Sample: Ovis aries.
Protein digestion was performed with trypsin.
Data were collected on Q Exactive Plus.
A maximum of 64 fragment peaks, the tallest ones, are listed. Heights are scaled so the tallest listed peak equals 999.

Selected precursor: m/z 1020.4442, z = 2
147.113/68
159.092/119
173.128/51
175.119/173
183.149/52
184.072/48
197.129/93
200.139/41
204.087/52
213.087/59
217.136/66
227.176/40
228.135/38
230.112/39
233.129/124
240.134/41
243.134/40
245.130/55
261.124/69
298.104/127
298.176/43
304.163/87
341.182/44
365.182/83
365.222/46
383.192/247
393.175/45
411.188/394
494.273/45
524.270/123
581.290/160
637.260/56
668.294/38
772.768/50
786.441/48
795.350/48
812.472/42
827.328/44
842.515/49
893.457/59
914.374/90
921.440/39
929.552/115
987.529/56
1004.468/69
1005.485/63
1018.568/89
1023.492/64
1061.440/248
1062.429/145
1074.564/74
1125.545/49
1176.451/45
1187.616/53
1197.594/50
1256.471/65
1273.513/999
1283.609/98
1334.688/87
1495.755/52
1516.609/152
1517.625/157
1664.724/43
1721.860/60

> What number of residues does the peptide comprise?
The peptide is 17 residues long.

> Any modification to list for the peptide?
Yes, the peptide carries cyclisation to pyroglutamate on the N-terminus and carbamidomethylation on C12.

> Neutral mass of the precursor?
From (m/z − 1.00728) × 2 we get 2038.874 Da.

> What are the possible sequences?
  [Gln->pyro-Glu]-QGEILGWPDFSC[Carbamidomethyl]SFEER 99%

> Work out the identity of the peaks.
1273.513: y10, 411.188: b4, 1061.440: y8, 383.192: a4, 175.119: y1, 581.290: b6, 1517.625: y12 13C, 1516.609: y12, 298.104: b3, 524.270: b5, 159.092: Imm-W, 914.374: y7, 304.163: y2, 1256.471: y10-NH3, 213.087: int. PD, 637.260: y10++, 393.175: b4-H2O, 1176.451: y9, 827.328: y6, 243.134: int. EI, 227.176: int. IL

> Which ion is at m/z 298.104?
The peak at m/z 298.104 belongs to b3, i.e. the first 3 residues (QGE), charge 1+.

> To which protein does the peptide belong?
Uncharacterized protein (LOC105613829, A0AC11CB06), residues 621 to 637 (other genes whose proteins hold it: 1).

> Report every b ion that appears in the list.
b3, b4, b5 and b6.